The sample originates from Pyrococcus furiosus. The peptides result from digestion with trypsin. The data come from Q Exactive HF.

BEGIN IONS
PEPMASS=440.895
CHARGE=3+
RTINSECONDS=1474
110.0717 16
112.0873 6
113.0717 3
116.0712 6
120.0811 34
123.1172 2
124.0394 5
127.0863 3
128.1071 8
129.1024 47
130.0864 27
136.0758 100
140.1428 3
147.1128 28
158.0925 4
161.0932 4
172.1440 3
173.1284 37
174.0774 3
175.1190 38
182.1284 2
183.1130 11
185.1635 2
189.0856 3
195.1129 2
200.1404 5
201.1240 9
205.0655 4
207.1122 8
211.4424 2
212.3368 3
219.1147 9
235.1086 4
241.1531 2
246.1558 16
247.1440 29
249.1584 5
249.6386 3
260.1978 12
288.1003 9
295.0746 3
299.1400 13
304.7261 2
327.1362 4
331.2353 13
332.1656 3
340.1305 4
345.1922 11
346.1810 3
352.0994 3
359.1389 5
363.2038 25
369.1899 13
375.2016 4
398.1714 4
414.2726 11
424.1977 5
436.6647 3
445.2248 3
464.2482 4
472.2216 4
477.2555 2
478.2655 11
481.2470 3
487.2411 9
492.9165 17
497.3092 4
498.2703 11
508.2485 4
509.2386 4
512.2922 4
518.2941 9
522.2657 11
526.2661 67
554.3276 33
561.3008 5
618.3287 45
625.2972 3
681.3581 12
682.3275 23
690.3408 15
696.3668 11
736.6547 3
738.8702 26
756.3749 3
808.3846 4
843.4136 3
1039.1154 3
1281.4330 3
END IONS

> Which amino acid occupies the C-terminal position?
Lysine, i.e. K.

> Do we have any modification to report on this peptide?
Yes, the peptide has oxidation on M7 and oxidation on M8.

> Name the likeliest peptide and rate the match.
KAYYLGM(+15.99)M(+15.99)ALK (0.99)

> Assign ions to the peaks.
y1-H2O = 129.10, y1-NH3 = 130.09, Imm-Y = 136.08, y1 = 147.11, a2 = 172.14, b2-H2O = 182.13, b2-NH3 = 183.11, b2 = 200.14, y2 = 260.20, y3 = 331.24, int M(+15.99)AL = 332.17, b3-H2O = 345.19, b3-NH3 = 346.18, int GM(+15.99)M(+15.99) = 352.10, b3 = 363.20, int AYY = 398.17, y4-CH4SO = 414.27, y4 = 478.27, a4 = 498.27, b4-NH3 = 509.24, b4 = 526.27, y6-CH4SO = 618.33, y5 = 625.30, y6 = 682.33, b6 = 696.37, b7 = 843.41

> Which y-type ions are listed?
y1, y2, y3, y4, y5 and y6.